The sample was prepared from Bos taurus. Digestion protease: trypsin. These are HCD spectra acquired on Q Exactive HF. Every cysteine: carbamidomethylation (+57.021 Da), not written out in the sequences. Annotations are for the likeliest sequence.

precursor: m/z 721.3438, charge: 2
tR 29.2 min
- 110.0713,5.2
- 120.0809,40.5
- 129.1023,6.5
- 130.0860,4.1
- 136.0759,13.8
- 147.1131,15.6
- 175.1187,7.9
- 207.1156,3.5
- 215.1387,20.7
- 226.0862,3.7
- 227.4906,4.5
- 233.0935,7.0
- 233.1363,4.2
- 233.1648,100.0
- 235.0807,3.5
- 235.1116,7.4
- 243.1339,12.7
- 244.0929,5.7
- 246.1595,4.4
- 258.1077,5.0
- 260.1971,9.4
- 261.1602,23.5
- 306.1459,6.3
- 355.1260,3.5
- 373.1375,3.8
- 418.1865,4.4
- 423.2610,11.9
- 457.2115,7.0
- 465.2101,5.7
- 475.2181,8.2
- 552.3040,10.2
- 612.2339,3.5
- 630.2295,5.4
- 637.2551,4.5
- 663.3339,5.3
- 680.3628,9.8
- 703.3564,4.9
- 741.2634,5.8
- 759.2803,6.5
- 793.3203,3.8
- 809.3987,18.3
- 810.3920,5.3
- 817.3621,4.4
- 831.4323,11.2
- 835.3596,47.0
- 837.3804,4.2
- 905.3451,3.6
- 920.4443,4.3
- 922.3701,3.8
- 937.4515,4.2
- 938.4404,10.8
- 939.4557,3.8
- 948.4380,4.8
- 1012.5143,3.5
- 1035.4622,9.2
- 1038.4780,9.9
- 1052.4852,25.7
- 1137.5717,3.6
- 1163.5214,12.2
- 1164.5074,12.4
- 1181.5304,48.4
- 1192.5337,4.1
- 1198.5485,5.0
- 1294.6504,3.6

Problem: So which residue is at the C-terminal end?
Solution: K (lysine).

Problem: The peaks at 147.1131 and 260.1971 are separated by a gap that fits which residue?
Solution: The gap comes to 113.0840. The residue that fits is leucine or isoleucine (L/I), residue mass 113.0841.

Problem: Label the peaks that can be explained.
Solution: 120.0809 [immonium F], 129.1023 [y1-H2O], 130.0860 [y1-NH3], 136.0759 [immonium Y], 147.1131 [y1], 215.1387 [IE-CO internal], 233.1648 [a2], 243.1339 [IE internal], 244.0929 [EN internal], 258.1077 [EQ internal], 260.1971 [y2], 261.1602 [b2], 355.1260 [ENE-H2O internal], 373.1375 [ENE internal], 423.2610 [y3], 552.3040 [y4], 663.3339 [y5-NH3], 680.3628 [y5], 809.3987 [y6], 920.4443 [y7-H2O], 938.4404 [y7], 1035.4622 [y8-NH3], 1052.4852 [y8], 1163.5214 [y9-H2O], 1181.5304 [y9]

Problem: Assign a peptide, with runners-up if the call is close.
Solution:
- FIENEEQEYIK (0.99)

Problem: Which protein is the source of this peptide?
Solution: Annexin A1 (ANXA1, P46193), residues 13 to 23; number of other genes with the same peptide: 1.

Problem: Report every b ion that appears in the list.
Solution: b2.

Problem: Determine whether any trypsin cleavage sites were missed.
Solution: Zero.

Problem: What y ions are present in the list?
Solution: y1, y2, y3, y4, y5, y6, y7, y8 and y9.